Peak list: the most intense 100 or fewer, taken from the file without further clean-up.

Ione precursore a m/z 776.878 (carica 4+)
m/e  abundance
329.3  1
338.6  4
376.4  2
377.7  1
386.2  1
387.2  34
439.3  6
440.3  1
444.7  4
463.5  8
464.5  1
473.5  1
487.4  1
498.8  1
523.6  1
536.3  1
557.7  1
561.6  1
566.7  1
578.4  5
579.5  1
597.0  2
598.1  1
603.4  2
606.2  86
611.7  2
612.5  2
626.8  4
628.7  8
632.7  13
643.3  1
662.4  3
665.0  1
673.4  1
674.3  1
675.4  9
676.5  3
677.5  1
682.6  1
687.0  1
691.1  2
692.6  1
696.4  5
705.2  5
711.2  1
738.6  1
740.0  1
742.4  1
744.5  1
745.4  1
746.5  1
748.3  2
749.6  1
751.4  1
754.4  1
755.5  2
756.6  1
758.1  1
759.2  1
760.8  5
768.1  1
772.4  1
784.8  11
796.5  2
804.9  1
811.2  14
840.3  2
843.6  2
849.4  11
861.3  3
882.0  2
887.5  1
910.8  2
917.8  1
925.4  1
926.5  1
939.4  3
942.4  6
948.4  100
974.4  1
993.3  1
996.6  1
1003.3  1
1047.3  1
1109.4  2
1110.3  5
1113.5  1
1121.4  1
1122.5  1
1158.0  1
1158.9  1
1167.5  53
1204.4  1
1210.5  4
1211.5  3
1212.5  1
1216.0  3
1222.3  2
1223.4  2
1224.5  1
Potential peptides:
1. YGDAHVSEDFTWEK(tmt)PPEDPPDSK(tmt) (almost certain, 99%)
Calculated mass: 3103.4817 Da
Neutral mass: 3103.483 Da
Order not shown by the fragments: Y1-W12, P15-D18, S22-K23
Annotation: b14++ = 948.4; y9++ = 606.2; y5++ = 387.2; b19+++ = 811.2; b14+++ = 632.7; y10++ = 784.8; y11++ = 849.4; y4+ = 675.4; y2+ = 463.5; y3+ = 578.4; y4++ = 338.6; y4+ isotope = 676.5; y5-NH3+ = 755.5; y3+ isotope = 579.5; y2+ isotope = 464.5; y5-NH3+ isotope = 756.6

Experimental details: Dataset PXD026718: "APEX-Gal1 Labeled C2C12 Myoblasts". Sampled organism(s): Mus musculus. Sample details: strain: C2C12; material: myoblast cells; treatment: APEX-galectin-1 proximity labeling; extract: streptavidin enrichment of biotinylated proteins. Protease used: trypsin. Acquired on Orbitrap Fusion with CID. Low-resolution MS/MS; allow 0.5 m/z on fragment masses.